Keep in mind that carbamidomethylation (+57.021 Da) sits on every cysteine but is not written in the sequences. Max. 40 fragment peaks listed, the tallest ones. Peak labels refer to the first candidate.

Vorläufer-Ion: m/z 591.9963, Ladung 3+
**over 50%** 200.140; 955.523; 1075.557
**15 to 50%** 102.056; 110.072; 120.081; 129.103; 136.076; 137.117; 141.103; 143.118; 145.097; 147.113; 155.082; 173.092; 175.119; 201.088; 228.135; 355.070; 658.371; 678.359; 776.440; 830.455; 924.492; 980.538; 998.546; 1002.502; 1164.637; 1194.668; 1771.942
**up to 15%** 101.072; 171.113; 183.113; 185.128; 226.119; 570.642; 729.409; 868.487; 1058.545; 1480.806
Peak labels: y6 658.37; y7 +A 729.41; y8 +T 830.46; y10 +PA 998.55; y12 +PV 1194.67; b2 +AT 173.09; b8 776.44; y1-H2O 137.12; y10-H2O 980.54; b2-H2O 155.08; b3-H2O 226.12; a2 145.10; imm E 102.06
Best hit: ATAEAK[+8.0142]PVPATASLMATK[+8.0142]
Confidence: very likely
Mods: a heavy SILAC label on K6 and a heavy SILAC label on K18
Elemental formula: C64[13C]12H132N16[15N]4O25S
Precursor error: -0.4 ppm
Share of listed intensity explained: 28%
Bonds covered: 6 of 17
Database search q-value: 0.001
Organism: Gallus gallus
Residues whose order the peaks leave open: A1-T2, A3-K6, P7-V8, P9-A10, S13-K18

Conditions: Organism(s): Gallus gallus. The sample: material: mitotic chromosome scaffold; silac mix: SMC2 on versus SMC2 off. Digestion was done with trypsin. The spectra were recorded on LTQ Orbitrap Velos.